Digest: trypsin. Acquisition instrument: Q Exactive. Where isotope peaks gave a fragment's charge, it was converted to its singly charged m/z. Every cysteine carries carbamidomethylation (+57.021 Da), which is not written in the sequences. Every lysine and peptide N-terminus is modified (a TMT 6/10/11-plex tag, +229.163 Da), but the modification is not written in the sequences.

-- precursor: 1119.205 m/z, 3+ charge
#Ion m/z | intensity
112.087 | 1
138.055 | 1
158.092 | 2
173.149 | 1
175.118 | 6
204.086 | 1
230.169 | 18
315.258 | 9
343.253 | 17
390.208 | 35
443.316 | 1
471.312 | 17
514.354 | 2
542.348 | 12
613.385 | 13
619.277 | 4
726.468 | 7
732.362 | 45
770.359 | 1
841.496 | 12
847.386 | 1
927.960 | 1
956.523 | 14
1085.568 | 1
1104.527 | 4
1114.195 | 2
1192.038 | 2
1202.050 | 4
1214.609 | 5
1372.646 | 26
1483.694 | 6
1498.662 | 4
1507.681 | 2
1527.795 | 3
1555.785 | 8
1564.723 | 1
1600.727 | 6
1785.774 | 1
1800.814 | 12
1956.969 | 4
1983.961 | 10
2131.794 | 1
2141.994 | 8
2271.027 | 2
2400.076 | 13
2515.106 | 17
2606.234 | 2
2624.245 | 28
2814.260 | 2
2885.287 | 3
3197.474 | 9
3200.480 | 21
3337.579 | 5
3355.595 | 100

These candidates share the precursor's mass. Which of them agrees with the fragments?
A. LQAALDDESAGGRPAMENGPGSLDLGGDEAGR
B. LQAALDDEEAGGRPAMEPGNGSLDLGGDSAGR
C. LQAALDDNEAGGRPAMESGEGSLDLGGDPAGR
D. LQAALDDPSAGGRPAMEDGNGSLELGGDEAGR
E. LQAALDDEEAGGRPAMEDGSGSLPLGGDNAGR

B = LQAALDDEEAGGRPAMEPGNGSLDLGGDSAGR.

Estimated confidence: firm
Marked peaks: [(112.087, "imm(R-NH3)"), (158.092, "y1-NH3"), (175.118, "y1"), (230.169, "intact tag"), (315.258, "a1"), (343.253, "b1"), (390.208, "y4"), (443.316, "a2"), (471.312, "b2"), (514.354, "a3"), (542.348, "b3"), (613.385, "b4"), (619.277, "y7"), (726.468, "b5"), (732.362, "y8"), (841.496, "b6"), (847.386, "y9"), (927.960, "b16++"), (956.523, "b7"), (1085.568, "b8"), (1104.527, "y12"), (1192.038, "y25-NH3++"), (1214.609, "b9"), (1372.646, "y15"), (1483.694, "b28++"), (1498.662, "y31-NH3++"), (1527.795, "a13"), (1555.785, "b13"), (1800.814, "y19"), (1983.961, "b17"), (2141.994, "y23"), (2271.027, "y24"), (2400.076, "y25"), (2515.106, "y26"), (2606.234, "b24-H2O"), (2624.245, "b24"), (2814.260, "y29"), (2885.287, "y30"), (3355.595, "parent")]